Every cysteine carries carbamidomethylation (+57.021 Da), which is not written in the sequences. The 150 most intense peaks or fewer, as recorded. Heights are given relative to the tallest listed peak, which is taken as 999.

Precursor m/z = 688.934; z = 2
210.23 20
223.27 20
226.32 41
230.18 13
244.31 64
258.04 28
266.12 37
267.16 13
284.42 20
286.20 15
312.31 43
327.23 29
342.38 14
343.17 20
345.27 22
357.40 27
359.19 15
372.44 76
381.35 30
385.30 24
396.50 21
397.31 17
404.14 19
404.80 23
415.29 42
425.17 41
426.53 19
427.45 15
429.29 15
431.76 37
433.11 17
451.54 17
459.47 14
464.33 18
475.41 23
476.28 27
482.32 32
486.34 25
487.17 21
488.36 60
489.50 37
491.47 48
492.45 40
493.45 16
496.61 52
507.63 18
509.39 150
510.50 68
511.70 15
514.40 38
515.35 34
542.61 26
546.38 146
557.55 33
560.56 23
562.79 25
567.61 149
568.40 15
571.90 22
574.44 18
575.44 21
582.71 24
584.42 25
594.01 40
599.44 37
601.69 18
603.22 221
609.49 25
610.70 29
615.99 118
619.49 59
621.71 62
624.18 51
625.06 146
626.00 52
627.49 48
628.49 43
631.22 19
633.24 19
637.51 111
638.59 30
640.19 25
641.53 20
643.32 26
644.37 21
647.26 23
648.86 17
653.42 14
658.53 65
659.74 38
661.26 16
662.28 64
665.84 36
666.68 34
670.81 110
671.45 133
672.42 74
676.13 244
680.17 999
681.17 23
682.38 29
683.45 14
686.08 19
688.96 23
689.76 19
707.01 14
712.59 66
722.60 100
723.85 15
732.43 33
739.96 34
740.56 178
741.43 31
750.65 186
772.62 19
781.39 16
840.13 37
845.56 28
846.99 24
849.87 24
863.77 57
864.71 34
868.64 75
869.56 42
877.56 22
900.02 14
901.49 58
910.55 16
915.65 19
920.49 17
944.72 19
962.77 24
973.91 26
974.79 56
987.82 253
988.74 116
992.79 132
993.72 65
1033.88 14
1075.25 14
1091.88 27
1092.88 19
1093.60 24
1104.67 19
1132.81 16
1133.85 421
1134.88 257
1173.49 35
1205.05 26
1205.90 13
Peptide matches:
* TALVELLKHKPK | 99%
Chemical formula: C64H113N17O16
Explained intensity: 53%
Bonds covered: 10 of 11
From protein: Albumin (ALB, P02769)
Residues: 550-561
Observed mass: 1375.853 Da
Termini: one end was not made by the enzyme
Order not shown by the fragments: T1-A2
Peak annotations: 244.31 y(2); 372.44 y(3); 509.39 y(4); 637.51 y(5); 750.65 y(6); 863.77 y(7); 992.79 y(8); 1091.88 y(9); 546.38 y(9)++; 603.22 y(10)++; 385.30 b(4); 514.40 b(5); 627.49 b(6); 740.56 b(7); 868.64 b(8); 1133.85 b(10); 567.61 b(10)++; 615.99 b(11)++; 491.47 y(4)-H2O; 619.49 y(5)-H2O; 974.79 y(8)-H2O; 609.49 b(6)-H2O; 722.60 b(7)-H2O; 987.82 b(9)-H2O; 357.40 a(4); 680.17 precursor-H2O++; 510.50 y(4) isotope; 741.43 b(7) isotope; 864.71 y(7) isotope; 869.56 b(8) isotope; 993.72 y(8) isotope; 1092.88 y(9) isotope; 1134.88 b(10) isotope

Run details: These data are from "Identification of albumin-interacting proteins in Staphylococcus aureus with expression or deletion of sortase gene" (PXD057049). Derived from Staphylococcus aureus. Conditions of this sample: genotype: wild type; treatment: albumin bait; extract: albumin pull-down. Protease used: trypsin. MS/MS on LTQ Orbitrap Elite, fragmentation by CID. Fragment masses are of low resolution, good to about 0.5 m/z.